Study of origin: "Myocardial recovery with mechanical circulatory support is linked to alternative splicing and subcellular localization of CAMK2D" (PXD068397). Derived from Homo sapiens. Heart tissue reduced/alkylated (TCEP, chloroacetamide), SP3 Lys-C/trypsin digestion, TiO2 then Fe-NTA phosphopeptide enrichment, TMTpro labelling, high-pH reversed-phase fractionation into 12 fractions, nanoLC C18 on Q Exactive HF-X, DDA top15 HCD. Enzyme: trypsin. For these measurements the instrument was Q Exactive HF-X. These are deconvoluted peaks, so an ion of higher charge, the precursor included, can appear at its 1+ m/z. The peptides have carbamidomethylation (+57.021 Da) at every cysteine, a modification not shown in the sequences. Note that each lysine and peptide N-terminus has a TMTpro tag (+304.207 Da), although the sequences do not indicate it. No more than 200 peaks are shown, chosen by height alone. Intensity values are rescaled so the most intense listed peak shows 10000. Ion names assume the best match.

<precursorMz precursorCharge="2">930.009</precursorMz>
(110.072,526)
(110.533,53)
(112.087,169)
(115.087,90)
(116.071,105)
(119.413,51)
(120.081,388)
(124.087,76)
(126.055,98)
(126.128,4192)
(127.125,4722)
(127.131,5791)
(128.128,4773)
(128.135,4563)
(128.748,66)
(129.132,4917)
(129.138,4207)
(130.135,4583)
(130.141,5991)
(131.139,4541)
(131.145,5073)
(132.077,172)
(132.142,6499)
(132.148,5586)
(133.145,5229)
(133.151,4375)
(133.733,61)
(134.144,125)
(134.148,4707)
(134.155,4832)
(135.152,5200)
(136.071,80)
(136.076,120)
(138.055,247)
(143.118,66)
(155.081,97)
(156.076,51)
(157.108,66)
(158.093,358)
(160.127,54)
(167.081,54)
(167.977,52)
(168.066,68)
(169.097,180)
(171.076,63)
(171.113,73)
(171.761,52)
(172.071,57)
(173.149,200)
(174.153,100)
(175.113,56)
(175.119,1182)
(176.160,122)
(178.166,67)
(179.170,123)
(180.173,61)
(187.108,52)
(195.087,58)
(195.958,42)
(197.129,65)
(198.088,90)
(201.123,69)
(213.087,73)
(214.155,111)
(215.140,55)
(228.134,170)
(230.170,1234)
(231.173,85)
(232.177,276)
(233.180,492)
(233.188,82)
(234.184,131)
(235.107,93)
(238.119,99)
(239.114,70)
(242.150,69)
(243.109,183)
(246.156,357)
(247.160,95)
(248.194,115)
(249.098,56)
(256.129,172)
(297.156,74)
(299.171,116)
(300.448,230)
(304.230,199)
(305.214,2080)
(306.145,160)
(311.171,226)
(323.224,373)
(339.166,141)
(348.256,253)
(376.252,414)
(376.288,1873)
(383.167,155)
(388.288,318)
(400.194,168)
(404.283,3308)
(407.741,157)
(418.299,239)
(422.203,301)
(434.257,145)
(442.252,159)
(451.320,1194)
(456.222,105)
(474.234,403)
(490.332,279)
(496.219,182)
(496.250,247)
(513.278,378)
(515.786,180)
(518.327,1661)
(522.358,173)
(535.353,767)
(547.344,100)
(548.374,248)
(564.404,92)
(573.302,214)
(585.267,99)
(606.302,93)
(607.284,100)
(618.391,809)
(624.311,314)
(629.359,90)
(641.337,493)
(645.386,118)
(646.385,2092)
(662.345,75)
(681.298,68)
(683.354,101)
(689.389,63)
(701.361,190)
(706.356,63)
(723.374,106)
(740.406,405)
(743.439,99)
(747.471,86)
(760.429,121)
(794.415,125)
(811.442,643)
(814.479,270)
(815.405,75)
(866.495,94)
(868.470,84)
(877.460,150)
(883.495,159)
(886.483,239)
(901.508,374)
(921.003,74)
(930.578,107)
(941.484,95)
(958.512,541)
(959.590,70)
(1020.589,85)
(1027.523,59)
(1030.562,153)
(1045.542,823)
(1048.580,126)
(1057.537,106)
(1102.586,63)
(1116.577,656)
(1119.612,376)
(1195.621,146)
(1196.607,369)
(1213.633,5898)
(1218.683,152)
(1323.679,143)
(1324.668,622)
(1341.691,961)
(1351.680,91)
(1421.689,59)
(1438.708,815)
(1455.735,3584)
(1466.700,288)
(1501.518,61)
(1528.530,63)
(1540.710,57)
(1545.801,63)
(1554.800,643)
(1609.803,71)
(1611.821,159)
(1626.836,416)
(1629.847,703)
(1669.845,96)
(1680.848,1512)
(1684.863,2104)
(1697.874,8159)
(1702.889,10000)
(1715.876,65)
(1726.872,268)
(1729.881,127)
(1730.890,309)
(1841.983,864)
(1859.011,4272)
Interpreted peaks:
| m/z | ion |
|---|---|
| 112.087 | immonium R-NH3 |
| 120.081 | immonium F |
| 126.128 | reporter ion |
| 127.125 | reporter ion |
| 127.131 | reporter ion |
| 128.128 | reporter ion |
| 128.135 | reporter ion |
| 129.132 | reporter ion |
| 129.138 | reporter ion |
| 130.135 | reporter ion |
| 130.141 | reporter ion |
| 131.139 | reporter ion |
| 131.145 | reporter ion |
| 132.142 | reporter ion |
| 132.148 | reporter ion |
| 133.145 | reporter ion |
| 133.151 | reporter ion |
| 134.144 | reporter ion |
| 134.148 | reporter ion |
| 134.155 | reporter ion |
| 135.152 | reporter ion |
| 143.118 | internal AV-CO |
| 157.108 | y1-H2O |
| 158.093 | y1-NH3 |
| 169.097 | internal PA |
| 171.113 | internal AV |
| 175.119 | y1 |
| 214.155 | internal QL-CO |
| 228.134 | internal VQ |
| 235.107 | internal SF |
| 238.119 | internal PAS-H2O |
| 242.150 | internal QL |
| 243.109 | internal NQ |
| 246.156 | y2 |
| 247.160 | y2 isotope |
| 256.129 | internal PAS |
| 297.156 | internal QPA |
| 299.171 | internal AVQ |
| 305.214 | whole tag |
| 306.145 | internal ASF |
| 339.166 | internal QLN[Ammonia-loss] |
| 376.288 | a1 |
| 383.167 | y4-NH3 |
| 400.194 | y4 |
| 404.283 | b1 |
| 474.234 | internal PASFA |
| 490.332 | a2 |
| 496.250 | y5-NH3 |
| 513.278 | y5 |
| 518.327 | b2 |
| 573.302 | internal PASFAV |
| 618.391 | a3 |
| 624.311 | y6-NH3 |
| 629.359 | b3-NH3 |
| 641.337 | y6 |
| 646.385 | b3 |
| 662.345 | y13-H2O++ |
| 723.374 | y7-NH3 |
| 740.406 | y7 |
| 743.439 | b4 |
| 794.415 | y8-NH3 |
| 811.442 | y8 |
| 814.479 | b5 |
| 883.495 | b6-H2O |
| 901.508 | b6 |
| 921.003 | parent-H2O++ |
| 941.484 | y9-NH3 |
| 958.512 | y9 |
| 1030.562 | b7-H2O |
| 1045.542 | y10 |
| 1048.580 | b7 |
| 1102.586 | b8-NH3 |
| 1116.577 | y11 |
| 1119.612 | b8 |
| 1195.621 | y12-H2O |
| 1196.607 | y12-NH3 |
| 1213.633 | y12 |
| 1218.683 | b9 |
| 1323.679 | y13-H2O |
| 1324.668 | y13-NH3 |
| 1341.691 | y13 |
| 1438.708 | y14-NH3 |
| 1455.735 | y14 |
| 1859.011 | parent |
Potential peptides: {"VNQPASFAVQLN[Ammonia-loss]GAR": "more likely than not, 75%"}
Measured neutral mass: 1858.003 Da